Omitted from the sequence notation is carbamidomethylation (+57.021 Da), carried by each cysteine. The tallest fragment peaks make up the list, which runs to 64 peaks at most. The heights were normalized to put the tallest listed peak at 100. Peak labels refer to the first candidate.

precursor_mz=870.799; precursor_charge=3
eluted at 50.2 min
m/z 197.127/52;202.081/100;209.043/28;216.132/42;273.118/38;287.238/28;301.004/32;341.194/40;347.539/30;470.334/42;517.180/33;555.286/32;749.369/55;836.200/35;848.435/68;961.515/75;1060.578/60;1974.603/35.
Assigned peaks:
197.127  int PV
202.081  b2
216.132  int SK
273.118  b3
341.194  y3
555.286  y5
749.369  y7
848.435  y8
961.515  y9
1060.578  y10
Likeliest peptide: SNAPVVSKPSENLNIVIVGHVDHGK, 90%
Calculated monoisotopic mass: 2609.3925 Da | Intensity explained: 68% | Neutral mass: 2609.375 Da | Order not fixed by the main ion series: S1-N2, P4-I15, G19-H20, V21-D22, H23-K25

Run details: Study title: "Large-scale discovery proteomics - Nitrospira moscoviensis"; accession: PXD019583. This sample is of Nitrospira moscoviensis origin. Experimental condition: run type: fraction series; strain: M-1; genome: NZ_CP011801.1; material: cells; medium: NOB mineral salts medium with nitrite; setting: membrane bioreactor, steady state; extract: soluble protein fraction, high pH reversed-phase fractionated; fraction: high pH fraction 6. Protein cleavage by trypsin. Measured on Q Exactive.